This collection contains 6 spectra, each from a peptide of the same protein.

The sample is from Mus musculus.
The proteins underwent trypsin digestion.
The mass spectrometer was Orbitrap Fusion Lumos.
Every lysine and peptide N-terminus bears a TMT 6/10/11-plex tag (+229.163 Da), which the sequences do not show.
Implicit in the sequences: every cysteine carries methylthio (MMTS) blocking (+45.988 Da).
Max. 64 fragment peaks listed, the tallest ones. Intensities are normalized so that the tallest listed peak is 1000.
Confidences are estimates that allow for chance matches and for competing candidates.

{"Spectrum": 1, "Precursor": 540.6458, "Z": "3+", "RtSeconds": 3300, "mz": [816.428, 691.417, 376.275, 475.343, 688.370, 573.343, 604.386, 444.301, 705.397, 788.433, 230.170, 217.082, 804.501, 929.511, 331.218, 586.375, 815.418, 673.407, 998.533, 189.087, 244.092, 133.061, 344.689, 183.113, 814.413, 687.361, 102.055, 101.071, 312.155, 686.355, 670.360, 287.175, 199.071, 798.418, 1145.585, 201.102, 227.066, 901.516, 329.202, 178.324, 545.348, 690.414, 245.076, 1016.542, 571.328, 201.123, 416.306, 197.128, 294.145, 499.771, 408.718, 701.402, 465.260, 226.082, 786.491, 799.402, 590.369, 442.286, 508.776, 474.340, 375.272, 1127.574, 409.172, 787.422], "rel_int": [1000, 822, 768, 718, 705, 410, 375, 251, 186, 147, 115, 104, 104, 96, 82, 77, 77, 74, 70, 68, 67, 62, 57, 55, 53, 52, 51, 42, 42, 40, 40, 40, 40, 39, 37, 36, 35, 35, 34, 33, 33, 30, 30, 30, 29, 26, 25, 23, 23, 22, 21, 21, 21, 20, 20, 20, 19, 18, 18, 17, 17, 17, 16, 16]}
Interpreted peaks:
| m/z | ion |
|---|---|
| 376.275 | y(1)+ +K |
| 475.343 | y(2)+ +V |
| 604.386 | y(3)+ +E |
| 691.417 | y(4)+ +S |
| 804.501 | y(5)+ +L |
| 331.218 | b(1)+ +T |
| 444.301 | b(2)+ +L |
| 573.343 | b(3)+ +E |
| 688.370 | b(4)+ +D |
| 816.428 | b(5)+ +Q |
| 929.511 | b(6)+ +L |
| 1016.542 | b(7)+ +S |
| 1145.585 | b(8)+ +E |
| 586.375 | y(3)-H2O+ |
| 673.407 | y(4)-H2O+ |
| 786.491 | y(5)-H2O+ |
| 670.360 | b(4)-H2O+ |
| 798.418 | b(5)-H2O+ |
| 799.402 | b(5)-NH3+ |
| 998.533 | b(7)-H2O+ |
| 1127.574 | b(8)-H2O+ |
| 416.306 | a(2)+ |
| 545.348 | a(3)+ |
| 788.433 | a(5)+ |
| 901.516 | a(6)+ |
| 183.113 | int. LS-H2O |
| 189.087 | int. SE-CO |
| 199.071 | int. SE-H2O |
| 201.123 | int. LS |
| 217.082 | int. SE |
| 227.066 | int. ED-H2O |
| 244.092 | int. DQ |
| 245.076 | int. ED |
| 101.071 | imm. Q |
| 102.055 | imm. E |
| 230.170 | cleaved tag |
Shortlist:
1) TLEDQLSEVK - confident

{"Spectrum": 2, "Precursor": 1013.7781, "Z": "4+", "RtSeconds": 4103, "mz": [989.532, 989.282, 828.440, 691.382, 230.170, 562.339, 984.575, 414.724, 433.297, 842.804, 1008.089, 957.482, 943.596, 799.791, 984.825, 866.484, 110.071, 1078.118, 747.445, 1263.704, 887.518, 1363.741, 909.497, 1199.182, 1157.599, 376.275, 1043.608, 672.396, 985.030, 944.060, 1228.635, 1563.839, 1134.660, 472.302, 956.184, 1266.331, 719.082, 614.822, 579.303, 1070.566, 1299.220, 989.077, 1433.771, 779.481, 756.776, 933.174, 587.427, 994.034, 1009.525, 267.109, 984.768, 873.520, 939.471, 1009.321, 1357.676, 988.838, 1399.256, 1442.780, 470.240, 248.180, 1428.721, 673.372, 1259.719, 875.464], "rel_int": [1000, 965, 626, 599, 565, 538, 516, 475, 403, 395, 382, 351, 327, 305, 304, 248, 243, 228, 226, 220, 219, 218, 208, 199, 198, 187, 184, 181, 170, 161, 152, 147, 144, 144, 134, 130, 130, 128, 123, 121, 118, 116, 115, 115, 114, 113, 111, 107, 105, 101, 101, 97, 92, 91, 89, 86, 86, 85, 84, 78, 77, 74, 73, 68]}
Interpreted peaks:
| m/z | ion |
|---|---|
| 376.275 | y(1)+ +K |
| 433.297 | y(2)+ +G |
| 562.339 | y(3)+ +E |
| 691.382 | y(4)+ +E |
| 828.440 | y(5)+ +H |
| 414.724 | y(5)++ |
| 957.482 | y(6)+ +E |
| 1070.566 | y(7)+ +L |
| 1157.599 | y(8)+ +S |
| 579.303 | y(8)++ |
| 1228.635 | y(9)+ +A |
| 614.822 | y(9)++ |
| 1357.676 | y(10)+ +E |
| 1428.721 | y(11)+ +A |
| 587.427 | b(1)+ +K |
| 943.596 | b(4)+ +QID |
| 472.302 | b(4)++ |
| 779.481 | b(7)++ +QEK |
| 887.518 | b(9)++ +SE |
| 944.060 | b(10)++ +L |
| 1008.089 | b(11)++ +Q |
| 672.396 | b(11)+++ |
| 1043.608 | b(12)++ +A |
| 875.464 | b(16)+++ |
| 673.372 | y(4)-H2O+ |
| 939.471 | y(6)-H2O+ |
| 470.240 | y(6)-H2O++ |
| 1078.118 | b(13)-H3PO4++ |
| 1134.660 | b(14)-H3PO4++ |
| 1199.182 | b(15)-H3PO4++ |
| 1263.704 | b(16)-H3PO4++ |
| 1299.220 | b(17)-H3PO4++ |
| 1363.741 | b(18)-H3PO4++ |
| 1399.256 | b(19)-H3PO4++ |
| 1442.780 | b(20)-H3PO4++ |
| 1563.839 | b(22)-H3PO4++ |
| 989.282 | p-H3PO4++++ |
| 1009.525 | p-NH3++++ |
| 267.109 | int. EH |
| 110.071 | imm. H |
| 230.170 | cleaved tag |
| 989.532 | p-H3PO4++++ 13C |
Shortlist:
1) KQIDQEKSELQAS(ph)LEEAEASLEHEEGK - confident

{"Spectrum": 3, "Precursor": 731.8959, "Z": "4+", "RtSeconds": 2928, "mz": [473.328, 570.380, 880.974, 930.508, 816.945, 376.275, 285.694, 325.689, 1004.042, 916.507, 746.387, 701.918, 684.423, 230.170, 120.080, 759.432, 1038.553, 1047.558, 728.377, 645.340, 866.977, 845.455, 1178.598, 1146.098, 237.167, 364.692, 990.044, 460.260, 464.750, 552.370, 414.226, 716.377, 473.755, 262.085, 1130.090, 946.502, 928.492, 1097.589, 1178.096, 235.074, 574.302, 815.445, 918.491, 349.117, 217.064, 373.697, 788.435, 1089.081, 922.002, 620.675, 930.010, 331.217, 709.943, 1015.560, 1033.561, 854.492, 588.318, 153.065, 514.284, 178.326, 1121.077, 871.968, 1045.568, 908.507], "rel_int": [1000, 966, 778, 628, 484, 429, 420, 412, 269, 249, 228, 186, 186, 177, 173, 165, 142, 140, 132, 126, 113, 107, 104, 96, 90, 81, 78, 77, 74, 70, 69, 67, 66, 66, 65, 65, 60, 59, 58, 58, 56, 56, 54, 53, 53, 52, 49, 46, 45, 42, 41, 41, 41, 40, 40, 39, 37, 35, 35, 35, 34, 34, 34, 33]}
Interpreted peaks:
| m/z | ion |
|---|---|
| 376.275 | y(1)+ +K |
| 473.328 | y(2)+ +P |
| 237.167 | y(2)++ |
| 570.380 | y(3)+ +P |
| 285.694 | y(3)++ |
| 684.423 | y(4)+ +N |
| 918.491 | y(6)+ +SM(ox) |
| 990.044 | y(13)++ |
| 331.217 | b(1)+ +T |
| 460.260 | b(2)+ +E |
| 574.302 | b(4)+ +GG |
| 645.340 | b(5)+ +A |
| 746.387 | b(6)+ +T |
| 845.455 | b(7)+ +V |
| 946.502 | b(8)+ +T |
| 1045.568 | b(9)+ +V |
| 701.918 | b(10)++ +K |
| 759.432 | b(11)++ +D |
| 816.945 | b(12)++ +D |
| 880.974 | b(13)++ +Q |
| 930.508 | b(14)++ +V |
| 1004.042 | b(15)++ +F |
| 1047.558 | b(16)++ +S |
| 1121.077 | b(17)++ +M(ox) |
| 1178.096 | b(18)++ +N |
| 552.370 | y(3)-H2O+ |
| 854.492 | y(6)-CH4SO+ |
| 728.377 | b(6)-H2O+ |
| 928.492 | b(8)-H2O+ |
| 871.968 | b(13)-H2O++ |
| 922.002 | b(14)-NH3++ |
| 1038.553 | b(16)-H2O++ |
| 217.064 | int. SM(ox)-H2O |
| 235.074 | int. SM(ox) |
| 262.085 | int. M(ox)N |
| 349.117 | int. SM(ox)N |
| 588.318 | int. KDD |
| 716.377 | int. KDDQ |
| 120.080 | imm. F |
| 230.170 | cleaved tag |
| 1178.598 | b(18)++ 13C |
Shortlist:
1) TEGGATVTVKDDQVFSM(ox)NPPK - confident

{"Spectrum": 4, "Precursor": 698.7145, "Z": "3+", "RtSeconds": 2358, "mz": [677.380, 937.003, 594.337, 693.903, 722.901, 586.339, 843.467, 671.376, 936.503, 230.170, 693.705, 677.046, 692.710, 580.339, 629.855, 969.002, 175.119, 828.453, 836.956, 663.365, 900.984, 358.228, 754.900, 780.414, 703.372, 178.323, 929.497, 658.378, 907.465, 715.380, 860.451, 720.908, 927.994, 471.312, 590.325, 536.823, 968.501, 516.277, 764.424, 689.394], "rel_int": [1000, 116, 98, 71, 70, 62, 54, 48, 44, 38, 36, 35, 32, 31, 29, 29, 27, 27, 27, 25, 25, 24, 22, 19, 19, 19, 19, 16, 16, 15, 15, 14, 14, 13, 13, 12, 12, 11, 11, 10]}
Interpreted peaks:
| m/z | ion |
|---|---|
| 175.119 | y(1)+ +R |
| 590.325 | y(5)+ |
| 689.394 | y(6)+ +V |
| 907.465 | y(8)+ +AM(ox) |
| 754.900 | y(11)++ +EKD |
| 358.228 | b(1)+ +Q |
| 471.312 | b(2)+ +L |
| 586.339 | b(3)+ +D |
| 715.380 | b(4)+ +E |
| 536.823 | b(5)++ +K |
| 594.337 | b(6)++ +D |
| 629.855 | b(7)++ +A |
| 703.372 | b(8)++ +M(ox) |
| 860.451 | b(11)++ +VSQ |
| 843.467 | y(8)-CH4SO+ |
| 722.901 | y(11)-CH4SO++ |
| 677.380 | p-CH4SO+++ |
| 692.710 | p-H2O+++ |
| 230.170 | cleaved tag |
Shortlist:
1) QLDEKDAM(ox)VSQLSR - confident

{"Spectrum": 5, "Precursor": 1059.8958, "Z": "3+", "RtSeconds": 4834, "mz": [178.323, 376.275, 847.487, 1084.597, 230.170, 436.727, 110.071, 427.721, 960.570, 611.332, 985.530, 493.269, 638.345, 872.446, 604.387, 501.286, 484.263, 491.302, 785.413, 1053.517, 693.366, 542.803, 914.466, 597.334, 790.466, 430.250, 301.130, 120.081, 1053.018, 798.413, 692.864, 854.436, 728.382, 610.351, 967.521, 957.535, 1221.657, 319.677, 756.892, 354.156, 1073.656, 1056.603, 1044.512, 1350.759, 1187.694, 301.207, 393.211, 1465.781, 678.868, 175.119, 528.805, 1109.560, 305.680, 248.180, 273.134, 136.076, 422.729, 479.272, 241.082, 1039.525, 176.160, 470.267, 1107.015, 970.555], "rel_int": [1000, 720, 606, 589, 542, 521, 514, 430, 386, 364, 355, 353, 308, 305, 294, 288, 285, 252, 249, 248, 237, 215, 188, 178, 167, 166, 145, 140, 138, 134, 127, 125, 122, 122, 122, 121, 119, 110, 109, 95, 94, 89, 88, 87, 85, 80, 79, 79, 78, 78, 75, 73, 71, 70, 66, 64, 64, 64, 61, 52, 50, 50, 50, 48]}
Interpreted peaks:
| m/z | ion |
|---|---|
| 376.275 | y(1)+ +K |
| 491.302 | y(2)+ +D |
| 604.387 | y(3)+ +L |
| 790.466 | y(4)+ +W |
| 847.487 | y(5)+ +G |
| 960.570 | y(6)+ +I |
| 1073.656 | y(7)+ +I |
| 1187.694 | y(8)+ +N |
| 1350.759 | y(9)+ +Y |
| 1465.781 | y(10)+ +D |
| 301.207 | b(1)+ +A |
| 430.250 | b(2)+ +E |
| 501.286 | b(3)+ +A |
| 638.345 | b(4)+ +H |
| 319.677 | b(4)++ |
| 785.413 | b(5)+ +F |
| 393.211 | b(5)++ |
| 872.446 | b(6)+ +S |
| 436.727 | b(6)++ |
| 985.530 | b(7)+ +L |
| 493.269 | b(7)++ |
| 1084.597 | b(8)+ +V |
| 542.803 | b(8)++ |
| 1221.657 | b(9)+ +H |
| 611.332 | b(9)++ |
| 692.864 | b(10)++ +Y |
| 728.382 | b(11)++ +A |
| 756.892 | b(12)++ +G |
| 914.466 | b(15)++ +TVD |
| 1053.018 | b(17)++ +YN |
| 1109.560 | b(18)++ +I |
| 854.436 | b(6)-H2O+ |
| 427.721 | b(6)-H2O++ |
| 967.521 | b(7)-H2O+ |
| 484.263 | b(7)-H2O++ |
| 798.413 | b(13)-H2O++ |
| 1044.512 | b(17)-NH3++ |
| 610.351 | a(4)+ |
| 957.535 | a(7)+ |
| 1056.603 | a(8)+ |
| 273.134 | int. HY-CO |
| 301.130 | int. HY |
| 110.071 | imm. H |
| 120.081 | imm. F |
| 136.076 | imm. Y |
| 230.170 | cleaved tag |
| 1053.517 | b(17)++ 13C |
Shortlist:
1) AEAHFSLVHYAGTVDYNIIGWLDK - confident

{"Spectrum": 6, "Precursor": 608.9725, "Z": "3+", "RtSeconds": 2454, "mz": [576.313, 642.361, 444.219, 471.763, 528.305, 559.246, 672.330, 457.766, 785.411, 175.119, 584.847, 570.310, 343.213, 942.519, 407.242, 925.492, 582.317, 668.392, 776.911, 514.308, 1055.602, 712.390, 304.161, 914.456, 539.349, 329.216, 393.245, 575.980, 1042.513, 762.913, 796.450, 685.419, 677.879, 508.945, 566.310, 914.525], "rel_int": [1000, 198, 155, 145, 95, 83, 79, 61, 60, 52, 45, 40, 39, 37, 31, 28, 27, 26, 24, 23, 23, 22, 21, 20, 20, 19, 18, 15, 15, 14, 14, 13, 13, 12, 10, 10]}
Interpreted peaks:
| m/z | ion |
|---|---|
| 175.119 | y(1)+ +R |
| 304.161 | y(2)+ +E |
| 685.419 | b(4)+ |
| 343.213 | b(4)++ |
| 407.242 | b(5)++ +Q |
| 942.519 | b(6)+ +E |
| 471.763 | b(6)++ |
| 1055.602 | b(7)+ +L |
| 528.305 | b(7)++ |
| 584.847 | b(8)++ +L |
| 642.361 | b(9)++ +D |
| 677.879 | b(10)++ +A |
| 444.219 | y(4)-H3PO4+ |
| 559.246 | y(5)-H3PO4+ |
| 672.330 | y(6)-H3PO4+ |
| 785.411 | y(7)-H3PO4+ |
| 914.456 | y(8)-H3PO4+ |
| 1042.513 | y(9)-H3PO4+ |
| 539.349 | b(3)-NH3+ |
| 668.392 | b(4)-NH3+ |
| 796.450 | b(5)-NH3+ |
| 925.492 | b(6)-NH3+ |
| 712.390 | b(11)-H3PO4++ |
| 776.911 | b(12)-H3PO4++ |
| 914.525 | a(6)+ |
| 576.313 | p-H3PO4+++ |
Shortlist:
1) RVAEQELLDAS(ph)ER - confident

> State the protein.
Myosin-4 (Myh4, Q5SX39).